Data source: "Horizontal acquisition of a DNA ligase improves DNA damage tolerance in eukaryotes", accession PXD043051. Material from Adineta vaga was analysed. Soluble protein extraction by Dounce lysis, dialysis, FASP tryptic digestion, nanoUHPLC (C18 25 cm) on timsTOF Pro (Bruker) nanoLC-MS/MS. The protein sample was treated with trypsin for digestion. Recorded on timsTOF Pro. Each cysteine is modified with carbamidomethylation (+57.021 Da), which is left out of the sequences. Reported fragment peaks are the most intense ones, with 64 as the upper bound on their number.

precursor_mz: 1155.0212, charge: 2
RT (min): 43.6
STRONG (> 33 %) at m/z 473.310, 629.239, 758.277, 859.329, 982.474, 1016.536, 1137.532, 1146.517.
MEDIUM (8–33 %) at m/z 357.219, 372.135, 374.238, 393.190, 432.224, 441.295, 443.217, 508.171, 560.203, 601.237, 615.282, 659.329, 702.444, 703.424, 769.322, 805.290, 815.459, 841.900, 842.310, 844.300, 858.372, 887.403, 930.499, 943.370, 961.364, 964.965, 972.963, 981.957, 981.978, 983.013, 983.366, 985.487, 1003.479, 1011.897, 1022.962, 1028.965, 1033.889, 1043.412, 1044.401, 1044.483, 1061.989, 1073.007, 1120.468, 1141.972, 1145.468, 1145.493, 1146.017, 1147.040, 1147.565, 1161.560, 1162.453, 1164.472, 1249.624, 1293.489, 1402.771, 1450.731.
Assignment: ADCPNAETTTTMSNNDIVINK
How sure: 99%
Mods: only the fixed ones | Formula: C92H153N27O38S2 | Precursor error: -1.4 ppm | Intensity explained: 47% | Cleavages seen: 10 of 20 | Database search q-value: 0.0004 | Precursor neutral mass: 2308.028 Da | Residues the ladder does not order: A1-D2, P4-A6, S13-N14, N15-I17, I19-K21
Peak labels:
357.219,y3-17
372.135,int. CPN
374.238,y3
473.310,y4
601.237,a6
629.239,b6
758.277,b7
815.459,y7
842.310,b8-17
859.329,b8
972.963,y18-18^2
981.978,y18^2
1016.536,y9
1043.412,b10-18
1044.401,b10-17
1061.989,y19^2
1146.017,p-18^2
1146.517,p-17^2
1147.565,y10
1162.453,b11
1293.489,b12
1450.731,y13